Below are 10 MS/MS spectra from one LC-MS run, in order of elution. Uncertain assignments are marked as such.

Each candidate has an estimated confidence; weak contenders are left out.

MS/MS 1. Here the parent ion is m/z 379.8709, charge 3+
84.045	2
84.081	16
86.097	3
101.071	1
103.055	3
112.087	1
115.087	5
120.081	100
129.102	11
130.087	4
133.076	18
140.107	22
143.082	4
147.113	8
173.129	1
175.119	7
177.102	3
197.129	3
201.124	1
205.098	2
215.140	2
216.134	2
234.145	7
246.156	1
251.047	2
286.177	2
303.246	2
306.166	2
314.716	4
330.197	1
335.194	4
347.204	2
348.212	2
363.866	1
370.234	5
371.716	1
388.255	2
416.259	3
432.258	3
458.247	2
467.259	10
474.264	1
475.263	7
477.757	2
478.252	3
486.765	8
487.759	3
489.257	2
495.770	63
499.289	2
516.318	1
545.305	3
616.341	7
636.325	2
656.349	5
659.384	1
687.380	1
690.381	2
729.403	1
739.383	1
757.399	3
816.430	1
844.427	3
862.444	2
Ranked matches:
#1 FGSRNGK[+56.0262]TSK [85%]
Molecular formula: C48H80N16O16
Fragment matches: 84.081 (K-NH3 immonium) | 112.087 (R-NH3 immonium) | 120.081 (F immonium) | 129.102 (y1-H2O+) | 130.087 (y1-NH3+) | 147.113 (y1+) | 177.102 (a2+) | 205.098 (b2+) | 216.134 (y2-H2O+) | 234.145 (y2+) | 286.177 (internal K[+56.0262]T) | 335.194 (y3+) | 467.259 (y8++) | 486.765 (y9-H2O++) | 495.770 (y9++) | 690.381 (y6+)

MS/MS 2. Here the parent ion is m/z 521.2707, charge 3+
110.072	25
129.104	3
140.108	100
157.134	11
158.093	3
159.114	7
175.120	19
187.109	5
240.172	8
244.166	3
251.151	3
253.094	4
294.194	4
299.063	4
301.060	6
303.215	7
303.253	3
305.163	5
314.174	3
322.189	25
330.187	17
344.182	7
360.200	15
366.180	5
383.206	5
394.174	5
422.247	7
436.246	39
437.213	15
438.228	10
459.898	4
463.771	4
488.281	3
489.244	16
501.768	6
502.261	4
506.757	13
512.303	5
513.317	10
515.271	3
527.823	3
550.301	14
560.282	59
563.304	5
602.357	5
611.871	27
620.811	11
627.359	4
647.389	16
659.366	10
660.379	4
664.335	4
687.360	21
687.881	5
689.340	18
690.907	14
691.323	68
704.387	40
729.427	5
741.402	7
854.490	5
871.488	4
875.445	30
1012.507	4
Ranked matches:
#1 K[+56.0262]HDLHK[+56.0262]MAEANR [85%]
Molecular formula: C66H108N22O20S
Fragment matches: 110.072 (H immonium) | 157.134 (a1+) | 158.093 (y1-NH3+) | 175.120 (y1+) | 251.151 (internal LH) | 253.094 (internal HD) | 294.194 (a2+) | 305.163 (b2-NH3+) | 322.189 (b2+) | 344.182 (b5++) | 360.200 (y3+) | 366.180 (internal HDL) | 436.246 (b6++) | 437.213 (b3+) | 438.228 (y7++) | 459.898 (y11+++) | 489.244 (y4+) | 501.768 (b7++) | 506.757 (y8++) | 515.271 (precursor-H2O+++) | 550.301 (b4+) | 560.282 (y5+) | 563.304 (y9++) | 620.811 (y10++) | 659.366 (a5+) | 687.360 (b5+) | 689.340 (y11++) | 691.323 (y6+) | 871.488 (b6+) | 875.445 (y7+) | 1012.507 (y8+)

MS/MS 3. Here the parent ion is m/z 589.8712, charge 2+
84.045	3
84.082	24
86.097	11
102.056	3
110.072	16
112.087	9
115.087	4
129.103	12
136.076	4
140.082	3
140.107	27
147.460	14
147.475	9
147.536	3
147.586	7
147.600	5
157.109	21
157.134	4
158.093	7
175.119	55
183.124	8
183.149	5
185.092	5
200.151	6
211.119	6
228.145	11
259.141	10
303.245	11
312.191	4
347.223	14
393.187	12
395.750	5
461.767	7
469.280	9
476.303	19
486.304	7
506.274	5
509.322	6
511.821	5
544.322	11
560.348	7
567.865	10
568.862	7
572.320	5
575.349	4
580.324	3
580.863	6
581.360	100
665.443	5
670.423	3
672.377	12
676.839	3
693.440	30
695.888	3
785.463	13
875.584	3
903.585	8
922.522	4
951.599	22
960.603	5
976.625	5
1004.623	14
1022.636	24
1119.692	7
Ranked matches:
#1 RAPK[+56.0262]K[+56.0262]PLTR [85%]
Molecular formula: C53H95N17O13
Fragment matches: 86.097 (L/I immonium) | 112.087 (R-NH3 immonium) | 157.109 (y1-H2O+) | 158.093 (y1-NH3+) | 175.119 (y1+) | 200.151 (a2+) | 211.119 (b2-NH3+) | 228.145 (b2+) | 259.141 (y2-NH3+) | 312.191 (internal PLT) | 347.223 (b5++) | 395.750 (b6++) | 469.280 (y4-NH3+) | 476.303 (y7++) | 486.304 (y4+) | 509.322 (b4+) | 511.821 (y8++) | 580.863 (precursor-H2O++) | 581.360 (precursor-NH3++) | 665.443 (a5+) | 670.423 (y5+) | 693.440 (b5+) | 875.584 (a7+) | 903.585 (b7+) | 951.599 (y7+) | 976.625 (a8+) | 1004.623 (b8+) | 1022.636 (y8+)

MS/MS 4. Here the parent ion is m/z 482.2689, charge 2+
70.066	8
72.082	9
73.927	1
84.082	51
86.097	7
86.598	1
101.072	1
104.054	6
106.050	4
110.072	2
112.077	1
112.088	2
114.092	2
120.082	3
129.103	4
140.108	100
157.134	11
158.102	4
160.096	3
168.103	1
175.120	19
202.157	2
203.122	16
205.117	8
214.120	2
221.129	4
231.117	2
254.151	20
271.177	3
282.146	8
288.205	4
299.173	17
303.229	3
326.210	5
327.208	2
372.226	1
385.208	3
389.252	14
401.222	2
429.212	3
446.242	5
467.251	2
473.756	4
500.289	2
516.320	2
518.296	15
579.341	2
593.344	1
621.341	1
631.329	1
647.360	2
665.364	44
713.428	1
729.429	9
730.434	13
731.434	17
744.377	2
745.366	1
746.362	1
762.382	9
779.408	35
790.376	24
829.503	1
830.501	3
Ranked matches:
#1 K[+56.0262]NFETLR [85%]
Molecular formula: C43H70N12O13
Fragment matches: 86.097 (L/I immonium) | 112.088 (R-NH3 immonium) | 120.082 (F immonium) | 157.134 (a1+) | 175.120 (y1+) | 271.177 (a2+) | 282.146 (b2-NH3+) | 288.205 (y2+) | 299.173 (b2+) | 372.226 (y3-NH3+) | 389.252 (y3+) | 429.212 (b3-NH3+) | 446.242 (b3+) | 473.756 (precursor-NH3++) | 500.289 (y4-H2O+) | 518.296 (y4+) | 647.360 (y5-H2O+) | 665.364 (y5+) | 762.382 (y6-NH3+) | 779.408 (y6+)

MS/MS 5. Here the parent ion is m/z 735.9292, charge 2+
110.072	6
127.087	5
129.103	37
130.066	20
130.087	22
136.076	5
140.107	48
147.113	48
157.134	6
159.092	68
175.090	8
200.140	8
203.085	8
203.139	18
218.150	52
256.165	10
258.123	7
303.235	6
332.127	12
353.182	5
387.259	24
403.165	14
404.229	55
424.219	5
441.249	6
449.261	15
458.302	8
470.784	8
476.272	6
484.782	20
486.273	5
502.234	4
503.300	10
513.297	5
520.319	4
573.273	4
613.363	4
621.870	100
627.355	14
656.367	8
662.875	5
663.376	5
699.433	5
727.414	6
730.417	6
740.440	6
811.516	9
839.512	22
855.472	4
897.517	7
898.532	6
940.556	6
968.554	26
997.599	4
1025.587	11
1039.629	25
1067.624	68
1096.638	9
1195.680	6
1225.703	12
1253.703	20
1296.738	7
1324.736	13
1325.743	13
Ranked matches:
#1 IDTRLNK[+56.0262]AVWAK [90%]
Molecular formula: C67H111N19O18
Fragment matches: 129.103 (y1-H2O+) | 130.087 (y1-NH3+) | 147.113 (y1+) | 159.092 (W immonium) | 200.140 (y2-H2O+) | 218.150 (y2+) | 256.165 (internal K[+56.0262]A) | 258.123 (internal WA) | 404.229 (y3+) | 449.261 (b7++) | 476.272 (b8-NH3++) | 484.782 (b8++) | 486.273 (b4+) | 503.300 (y4+) | 613.363 (y10-NH3++) | 621.870 (y10++) | 627.355 (b10++) | 662.875 (b11++) | 663.376 (b11++ isotope) | 727.414 (precursor-NH3++) | 855.472 (y7-NH3+) | 897.517 (b7+) | 940.556 (a8+) | 968.554 (b8+) | 1039.629 (a9+) | 1067.624 (b9+) | 1225.703 (y10-NH3+) | 1253.703 (b10+) | 1296.738 (a11+) | 1324.736 (b11+) | 1325.743 (b11+ isotope)

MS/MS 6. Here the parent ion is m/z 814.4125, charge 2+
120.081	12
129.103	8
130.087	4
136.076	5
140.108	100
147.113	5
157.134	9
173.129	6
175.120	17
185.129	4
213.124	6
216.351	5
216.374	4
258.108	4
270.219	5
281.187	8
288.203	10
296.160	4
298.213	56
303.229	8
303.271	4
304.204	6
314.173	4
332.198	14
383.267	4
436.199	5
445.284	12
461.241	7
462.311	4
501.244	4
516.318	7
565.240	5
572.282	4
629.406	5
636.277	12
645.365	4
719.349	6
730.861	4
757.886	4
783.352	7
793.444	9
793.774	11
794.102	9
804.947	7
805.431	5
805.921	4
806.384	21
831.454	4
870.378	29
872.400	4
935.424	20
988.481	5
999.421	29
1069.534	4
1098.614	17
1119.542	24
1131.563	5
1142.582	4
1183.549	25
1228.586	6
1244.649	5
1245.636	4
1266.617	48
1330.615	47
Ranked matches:
#1 IK[+56.0262]FK[+56.0262]ESFAEM[+15.9949]NR [90%]
Molecular formula: C73H114N18O22S
Fragment matches: 120.081 (F immonium) | 175.120 (y1+) | 270.219 (a2+) | 281.187 (b2-NH3+) | 298.213 (b2+) | 436.199 (y3+) | 445.284 (b3+) | 461.241 (internal FK[+56.0262]E) | 501.244 (y4-CH4SO+) | 516.318 (internal K[+56.0262]FK[+56.0262]) | 565.240 (y4+) | 572.282 (y5-CH4SO+) | 629.406 (b4+) | 636.277 (y5+) | 645.365 (internal K[+56.0262]FK[+56.0262]E) | 719.349 (y6-CH4SO+) | 783.352 (y6+) | 806.384 (y7-CH4SO+) | 870.378 (y7+) | 935.424 (y8-CH4SO+) | 999.421 (y8+) | 1119.542 (y9-CH4SO+) | 1183.549 (y9+) | 1266.617 (y10-CH4SO+) | 1330.615 (y10+)

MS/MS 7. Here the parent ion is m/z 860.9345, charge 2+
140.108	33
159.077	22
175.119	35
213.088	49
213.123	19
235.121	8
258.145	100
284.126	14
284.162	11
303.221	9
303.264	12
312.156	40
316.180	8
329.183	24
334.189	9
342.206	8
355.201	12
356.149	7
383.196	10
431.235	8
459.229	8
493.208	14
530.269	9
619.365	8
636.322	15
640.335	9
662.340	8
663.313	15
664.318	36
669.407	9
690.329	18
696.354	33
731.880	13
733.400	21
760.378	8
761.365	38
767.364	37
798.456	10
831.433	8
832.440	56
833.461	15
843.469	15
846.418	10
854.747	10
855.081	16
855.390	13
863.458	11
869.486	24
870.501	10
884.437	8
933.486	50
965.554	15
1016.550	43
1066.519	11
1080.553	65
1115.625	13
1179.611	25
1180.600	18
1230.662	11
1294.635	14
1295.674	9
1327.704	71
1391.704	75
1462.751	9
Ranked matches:
#1 TGVAPDVFAENM[+15.9949]K[+56.0262]LR as its M+1 isotope [90%]
Molecular formula: C75H122N20O24S
Fragment matches: 159.077 (b2+) | 175.119 (y1+) | 258.145 (b3+) | 284.126 (internal APD) | 312.156 (internal PDV) | 329.183 (b4+) | 383.196 (internal VAPD) | 619.365 (y4+) | 640.335 (b7+) | 669.407 (y5-CH4SO+) | 696.354 (y11++) | 731.880 (y12++) | 733.400 (y5+) | 869.486 (y7-CH4SO+) | 933.486 (y7+) | 1016.550 (y8-CH4SO+) | 1080.553 (y8+) | 1115.625 (y9-CH4SO+) | 1179.611 (y9+) | 1294.635 (y10+) | 1327.704 (y11-CH4SO+) | 1391.704 (y11+) | 1462.751 (y12+)

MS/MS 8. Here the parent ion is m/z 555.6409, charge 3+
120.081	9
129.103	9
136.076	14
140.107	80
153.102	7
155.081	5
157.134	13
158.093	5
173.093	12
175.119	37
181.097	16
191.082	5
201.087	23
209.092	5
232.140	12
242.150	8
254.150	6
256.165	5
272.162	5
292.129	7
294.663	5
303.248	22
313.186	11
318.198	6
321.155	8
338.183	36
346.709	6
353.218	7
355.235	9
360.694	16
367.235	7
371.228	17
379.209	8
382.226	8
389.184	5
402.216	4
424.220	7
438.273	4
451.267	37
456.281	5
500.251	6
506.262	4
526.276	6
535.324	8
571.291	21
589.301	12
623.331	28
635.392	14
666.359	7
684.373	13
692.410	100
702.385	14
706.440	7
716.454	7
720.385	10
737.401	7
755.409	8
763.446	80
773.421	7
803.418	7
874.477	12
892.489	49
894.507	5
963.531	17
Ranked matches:
#1 [+56.0262]-KSVMSLAEAGK[+56.0262]LYR [50%]
#2 K[+56.0262]SVMSLAEAGK[+56.0262]LYR [35%]
The peaks do not settle the modification site.
Fragment matches, assuming the first: 136.076 (Y immonium) | 157.134 (a1+) | 158.093 (y1-NH3+) | 173.093 (internal AE-CO) | 175.119 (y1+) | 201.087 (internal AE) | 242.150 (internal GK[+56.0262]) | 254.150 (b2-H2O+) | 272.162 (b2+) | 313.186 (internal AGK[+56.0262]) | 318.198 (y4++) | 321.155 (y2-NH3+) | 338.183 (y2+) | 346.709 (y5++) | 353.218 (b3-H2O+) | 355.235 (internal GK[+56.0262]L) | 371.228 (b3+) | 382.226 (y6++) | 451.267 (y3+) | 571.291 (b5-H2O+) | 589.301 (b5+) | 635.392 (y4+) | 684.373 (b6-H2O+) | 692.410 (y5+) | 702.385 (b6+) | 755.409 (b7-H2O+) | 763.446 (y6+) | 773.421 (b7+) | 874.477 (y7-H2O+) | 892.489 (y7+) | 963.531 (y8+)

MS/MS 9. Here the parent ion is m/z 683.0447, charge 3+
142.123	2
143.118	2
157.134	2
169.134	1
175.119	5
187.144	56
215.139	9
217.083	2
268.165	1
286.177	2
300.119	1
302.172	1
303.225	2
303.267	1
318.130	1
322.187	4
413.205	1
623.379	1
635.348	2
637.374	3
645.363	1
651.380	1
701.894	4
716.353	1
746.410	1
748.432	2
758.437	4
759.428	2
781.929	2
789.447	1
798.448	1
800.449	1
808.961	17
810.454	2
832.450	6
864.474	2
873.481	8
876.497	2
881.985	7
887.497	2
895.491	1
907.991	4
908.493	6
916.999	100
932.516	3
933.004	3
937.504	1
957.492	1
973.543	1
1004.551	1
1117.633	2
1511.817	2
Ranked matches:
#1 TISETIERLQQLK[+56.0262]EFR [85%]
Molecular formula: C90H151N25O29
Fragment matches: 175.119 (y1+) | 187.144 (a2+) | 215.139 (b2+) | 217.083 (internal SE) | 300.119 (internal SET-H2O) | 302.172 (b3+) | 318.130 (internal SET) | 322.187 (y2+) | 413.205 (b4-H2O+) | 635.348 (y4+) | 637.374 (y9++) | 701.894 (y10++) | 748.432 (y5+) | 758.437 (y11++) | 800.449 (y12-NH3++) | 808.961 (y12++) | 864.474 (y13-H2O++) | 873.481 (y13++) | 876.497 (y6+) | 907.991 (y14-H2O++) | 908.493 (y14-NH3++) | 916.999 (y14++) | 973.543 (y15++) | 1004.551 (y7+) | 1117.633 (y8+)

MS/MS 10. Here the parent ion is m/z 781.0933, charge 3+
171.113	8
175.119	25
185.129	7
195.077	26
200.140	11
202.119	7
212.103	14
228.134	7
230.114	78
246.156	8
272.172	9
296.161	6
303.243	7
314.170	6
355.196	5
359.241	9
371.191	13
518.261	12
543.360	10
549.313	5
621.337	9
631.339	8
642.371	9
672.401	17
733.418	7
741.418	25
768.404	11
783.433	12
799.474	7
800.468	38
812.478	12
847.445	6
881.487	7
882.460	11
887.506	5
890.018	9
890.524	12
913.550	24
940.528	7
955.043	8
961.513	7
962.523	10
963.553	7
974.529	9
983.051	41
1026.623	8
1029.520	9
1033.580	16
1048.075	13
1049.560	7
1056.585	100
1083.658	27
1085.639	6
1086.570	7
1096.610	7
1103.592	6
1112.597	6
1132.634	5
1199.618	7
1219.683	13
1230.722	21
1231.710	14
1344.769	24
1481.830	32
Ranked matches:
#1 TQFGEK[+56.0262]IHNFGLIQEK[+56.0262]LAR [90%]
Molecular formula: C107H169N29O30
Fragment matches: 171.113 (internal GL) | 175.119 (y1+) | 185.129 (internal LA) | 202.119 (a2+) | 212.103 (b2-H2O+) | 230.114 (b2+) | 246.156 (y2+) | 296.161 (internal EK[+56.0262]-H2O) | 314.170 (internal EK[+56.0262]) | 359.241 (y3+) | 371.191 (internal GEK[+56.0262]) | 518.261 (internal FGEK[+56.0262]) | 543.360 (y4+) | 549.313 (internal K[+56.0262]IHN) | 672.401 (y5+) | 741.418 (y12++) | 783.433 (y6-NH3+) | 800.468 (y6+) | 890.018 (y14++) | 890.524 (y14++ isotope) | 913.550 (y7+) | 974.529 (y16-NH3++) | 983.051 (y16++) | 1026.623 (y8+) | 1048.075 (y17-NH3++) | 1056.585 (y17++) | 1083.658 (y9+) | 1230.722 (y10+) | 1344.769 (y11+) | 1481.830 (y12+)

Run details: The sample was obtained from Homo sapiens. Sample conditions: strain: U2OS; material: cells (histone gel bands from total extract). The protease used was trypsin. The instrument in this experiment was Q Exactive HF; ions were fragmented by HCD.